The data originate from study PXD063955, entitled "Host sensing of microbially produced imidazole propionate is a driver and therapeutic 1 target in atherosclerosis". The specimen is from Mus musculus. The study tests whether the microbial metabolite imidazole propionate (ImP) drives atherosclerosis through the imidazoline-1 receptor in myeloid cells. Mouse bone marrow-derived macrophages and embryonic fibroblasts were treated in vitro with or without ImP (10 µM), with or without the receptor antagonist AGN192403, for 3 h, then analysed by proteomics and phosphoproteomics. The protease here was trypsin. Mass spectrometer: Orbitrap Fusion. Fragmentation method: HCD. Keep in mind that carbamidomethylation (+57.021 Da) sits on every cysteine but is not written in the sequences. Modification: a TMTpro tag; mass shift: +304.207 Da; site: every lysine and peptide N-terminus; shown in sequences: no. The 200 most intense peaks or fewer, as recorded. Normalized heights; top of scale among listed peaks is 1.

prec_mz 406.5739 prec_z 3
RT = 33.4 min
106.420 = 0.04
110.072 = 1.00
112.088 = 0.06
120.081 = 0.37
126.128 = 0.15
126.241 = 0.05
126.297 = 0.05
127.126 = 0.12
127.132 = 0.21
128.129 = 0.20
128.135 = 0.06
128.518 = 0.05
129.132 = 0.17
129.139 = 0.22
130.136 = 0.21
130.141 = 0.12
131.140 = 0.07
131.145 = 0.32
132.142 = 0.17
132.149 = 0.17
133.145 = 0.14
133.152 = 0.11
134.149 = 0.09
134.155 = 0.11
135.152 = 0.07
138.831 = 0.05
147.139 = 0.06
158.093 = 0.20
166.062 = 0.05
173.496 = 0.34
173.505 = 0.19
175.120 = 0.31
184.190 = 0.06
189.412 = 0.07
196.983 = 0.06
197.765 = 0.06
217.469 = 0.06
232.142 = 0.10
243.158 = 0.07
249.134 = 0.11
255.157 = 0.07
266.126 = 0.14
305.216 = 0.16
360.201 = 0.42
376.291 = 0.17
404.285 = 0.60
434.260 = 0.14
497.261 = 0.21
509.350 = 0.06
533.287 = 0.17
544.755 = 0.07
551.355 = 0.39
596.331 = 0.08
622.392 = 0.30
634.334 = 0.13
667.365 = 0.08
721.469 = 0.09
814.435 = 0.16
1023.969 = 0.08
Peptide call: VFAVHQGR (very strong, 99%)
Modifications: only the fixed ones | Calculated monoisotopic mass: 1216.7001 Da | Error: -0.2 ppm | Matched intensity: 78% | Bonds covered: 7 of 7 | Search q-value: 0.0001 | Source protein: Fibronectin (Fn1, P11276) | Protein positions: 976-983 | Organism: Mus musculus
Matched peaks:
- 110.072: imm. H
- 112.088: imm. R-NH3
- 120.081: imm. F
- 126.128: reporter ion
- 127.126: reporter ion
- 127.132: reporter ion
- 128.129: reporter ion
- 128.135: reporter ion
- 129.132: reporter ion
- 129.139: reporter ion
- 130.136: reporter ion
- 130.141: reporter ion
- 131.140: reporter ion
- 131.145: reporter ion
- 132.142: reporter ion
- 132.149: reporter ion
- 133.145: reporter ion
- 133.152: reporter ion
- 134.149: reporter ion
- 134.155: reporter ion
- 135.152: reporter ion
- 158.093: y1-NH3
- 175.120: y1
- 232.142: y2
- 249.134: y4^2
- 266.126: HQ internal
- 305.216: cleaved tag
- 360.201: y3
- 376.291: a1
- 404.285: b1
- 497.261: y4
- 551.355: b2
- 596.331: y5
- 622.392: b3
- 667.365: y6
- 814.435: y7